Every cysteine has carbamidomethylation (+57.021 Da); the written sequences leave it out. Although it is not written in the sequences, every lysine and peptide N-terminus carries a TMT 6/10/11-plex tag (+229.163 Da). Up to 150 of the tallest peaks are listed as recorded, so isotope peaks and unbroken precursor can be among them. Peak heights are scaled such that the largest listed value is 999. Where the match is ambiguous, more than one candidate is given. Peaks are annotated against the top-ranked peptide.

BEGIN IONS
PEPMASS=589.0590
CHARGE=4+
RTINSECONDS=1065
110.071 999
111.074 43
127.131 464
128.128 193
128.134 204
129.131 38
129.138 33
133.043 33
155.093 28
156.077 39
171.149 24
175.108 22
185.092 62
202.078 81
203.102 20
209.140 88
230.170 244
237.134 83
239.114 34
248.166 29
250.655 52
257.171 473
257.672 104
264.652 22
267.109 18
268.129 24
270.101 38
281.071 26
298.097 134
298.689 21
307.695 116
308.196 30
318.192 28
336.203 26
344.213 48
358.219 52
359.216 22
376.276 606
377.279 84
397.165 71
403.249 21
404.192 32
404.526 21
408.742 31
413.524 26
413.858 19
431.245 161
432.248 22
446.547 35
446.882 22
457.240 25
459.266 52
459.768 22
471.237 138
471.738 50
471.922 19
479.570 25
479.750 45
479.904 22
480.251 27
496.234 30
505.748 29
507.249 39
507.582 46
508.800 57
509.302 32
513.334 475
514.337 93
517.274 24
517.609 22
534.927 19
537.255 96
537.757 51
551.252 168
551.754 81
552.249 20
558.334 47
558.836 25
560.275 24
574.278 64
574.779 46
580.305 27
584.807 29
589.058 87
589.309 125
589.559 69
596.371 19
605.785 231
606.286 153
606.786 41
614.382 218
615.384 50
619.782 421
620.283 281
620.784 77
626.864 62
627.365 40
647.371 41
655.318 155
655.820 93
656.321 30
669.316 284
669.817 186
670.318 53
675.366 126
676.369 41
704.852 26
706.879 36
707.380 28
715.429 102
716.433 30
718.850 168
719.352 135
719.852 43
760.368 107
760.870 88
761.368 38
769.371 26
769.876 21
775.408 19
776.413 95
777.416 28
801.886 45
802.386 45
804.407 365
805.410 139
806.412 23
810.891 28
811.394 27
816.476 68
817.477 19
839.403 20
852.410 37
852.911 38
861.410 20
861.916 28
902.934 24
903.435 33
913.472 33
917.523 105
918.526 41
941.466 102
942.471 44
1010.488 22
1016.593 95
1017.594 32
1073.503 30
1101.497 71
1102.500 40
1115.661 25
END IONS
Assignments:
376.276: y1 +K
513.334: y2 +H
257.171: y2^2
614.382: y3 +T
307.695: y3^2
715.429: y4 +T
358.219: y4^2
816.476: y5 +T
408.742: y5^2
917.523: y6 +T
459.266: y6^2
1016.593: y7 +V
508.800: y7^2
1115.661: y8 +V
558.334: y8^2
626.864: y9^2 +H
706.879: y10^2 +C
775.408: y11^2 +H
517.274: y11^3
913.472: y13^2 +FE
344.213: b1 +N
431.245: b2 +S
675.366: b4 +PF
804.407: b5 +E
941.466: b6 +H
471.237: b6^2
1101.497: b7 +C
551.252: b7^2
619.782: b8^2 +H
413.524: b8^3
669.316: b9^2 +V
446.547: b9^3
718.850: b10^2 +V
479.570: b10^3
769.371: b11^2 +T
596.371: y3-H2O
298.689: y3-H2O^2
760.368: b11-H2O^2
810.891: b12-H2O^2
861.410: b13-H2O^2
861.916: b13-NH3^2
403.249: a2
647.371: a4
776.413: a5
1073.503: a7
584.807: precursor-NH3^4
589.058: precursor^4
175.108: int TT-CO
185.092: int SP
203.102: int TT
209.140: int HV-CO
237.134: int HV
239.114: int TH
267.109: int EH
270.101: int HC-CO
298.097: int HC
336.203: int HVV
397.165: int CHV
496.234: int CHVV
110.071: imm H
133.043: imm C(cam)
230.170: cleaved tag
127.131: reporter ion
128.128: reporter ion
128.134: reporter ion
129.131: reporter ion
129.138: reporter ion
111.074: imm H iso1
257.672: y2^2 iso1
308.196: y3^2 iso1
377.279: y1 iso1
413.858: b8^3 iso1
432.248: b2 iso1
446.882: b9^3 iso1
459.768: y6^2 iso1
471.738: b6^2 iso1
479.904: b10^3 iso1
509.302: y7^2 iso1
514.337: y2 iso1
517.609: y11^3 iso1
551.754: b7^2 iso1
558.836: y8^2 iso1
589.309: precursor^4 iso1
589.559: precursor^4 iso2
615.384: y3 iso1
620.283: b8^2 iso1
620.784: b8^2 iso2
627.365: y9^2 iso1
669.817: b9^2 iso1
670.318: b9^2 iso2
676.369: b4 iso1
707.380: y10^2 iso1
716.433: y4 iso1
719.352: b10^2 iso1
719.852: b10^2 iso2
760.870: b11-H2O^2 iso1
761.368: b11-H2O^2 iso2
769.876: b11^2 iso1
777.416: a5 iso1
805.410: b5 iso1
806.412: b5 iso2
811.394: b12-H2O^2 iso1
817.477: y5 iso1
918.526: y6 iso1
942.471: b6 iso1
1017.594: y7 iso1
1102.500: b7 iso1
Suggested sequence: NSPFEHCHVVTTTTHK (very high)
Modified residues: only the fixed ones
Molecular formula: C97[13C]8H163N27[15N]2O30S
Theoretical neutral mass: 2352.2050 Da
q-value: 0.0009
Protein match: Serine hydroxymethyltransferase (glyA, A0AAD0YTT6)
Residues: 204-219
Observed mass: 2352.207 Da

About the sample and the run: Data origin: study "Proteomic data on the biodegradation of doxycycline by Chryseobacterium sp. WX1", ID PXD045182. The specimen is from Chryseobacterium sp. P567. Recorded for this sample: strain: WX1; material: cells; time: 24 h; medium: doxycycline degradation medium. Digestion enzyme: trypsin. Recorded with HCD fragmentation (instrument: Orbitrap Exploris 480).